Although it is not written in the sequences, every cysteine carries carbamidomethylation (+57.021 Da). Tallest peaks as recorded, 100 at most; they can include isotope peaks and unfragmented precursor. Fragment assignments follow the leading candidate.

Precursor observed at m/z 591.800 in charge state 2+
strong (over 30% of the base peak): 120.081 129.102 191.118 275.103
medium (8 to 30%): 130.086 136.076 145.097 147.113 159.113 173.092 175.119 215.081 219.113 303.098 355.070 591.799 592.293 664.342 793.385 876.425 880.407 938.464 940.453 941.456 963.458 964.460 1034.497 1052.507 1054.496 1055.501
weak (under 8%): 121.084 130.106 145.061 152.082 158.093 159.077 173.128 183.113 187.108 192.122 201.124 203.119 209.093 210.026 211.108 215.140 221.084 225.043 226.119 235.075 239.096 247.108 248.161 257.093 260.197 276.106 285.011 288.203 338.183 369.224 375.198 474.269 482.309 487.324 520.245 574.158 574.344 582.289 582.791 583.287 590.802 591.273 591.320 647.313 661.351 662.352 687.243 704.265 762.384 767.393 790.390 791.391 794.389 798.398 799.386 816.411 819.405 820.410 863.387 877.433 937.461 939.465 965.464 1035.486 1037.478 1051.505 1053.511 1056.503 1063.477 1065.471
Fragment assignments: y(1)+ at 175.119; y(3)+ at 375.198; y(4)+ at 474.269; y(5)+ at 664.342; y(6)+ at 793.385; y(7)+ at 940.453; y(8)+ at 1054.496; y(1)-NH3+ at 158.093; y(5)-NH3+ at 647.313; y(8)-NH3+ at 1037.478; b(2)-NH3+ at 226.119; b(6)-H2O+ at 790.390; parent-NH3++ at 583.287; parent++ at 591.799; imm. F at 120.081; imm. F 13C at 121.084; y(6)+ 13C at 794.389; y(7)+ 13C at 941.456; y(8)+ 13C at 1055.501; y(8)+ 13C2 at 1056.503
Suggested sequence: KNFEW[+3.9949]VAER (90%)
Mods: oxidation to kynurenine on W5
Elemental formula: C53H79N15O16
Monoisotopic mass: 1181.5829 Da
Share of listed intensity explained: 28%
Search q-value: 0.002
Protein: Bifunctional phosphoribosylaminoimidazole carboxylase/phosphoribosylaminoimidazole succinocarboxamide synthetase (PAICS, P22234)
Order not fixed by the main ion series: A7-E8

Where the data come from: organism=Homo sapiens. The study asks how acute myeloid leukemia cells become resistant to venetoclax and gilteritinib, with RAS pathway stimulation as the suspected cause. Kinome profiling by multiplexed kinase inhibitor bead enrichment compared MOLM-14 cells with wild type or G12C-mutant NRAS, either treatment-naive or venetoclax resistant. Cell lysates (1 mg protein) enriched on multiplexed kinase inhibitor beads, eluted, reduced/alkylated, trypsin digested, C18 desalted; 120-min C18 nanoLC gradient, Orbitrap DDA (HCD, 20 dependent scans). The digesting enzyme was trypsin. Setup: Q Exactive HF, HCD.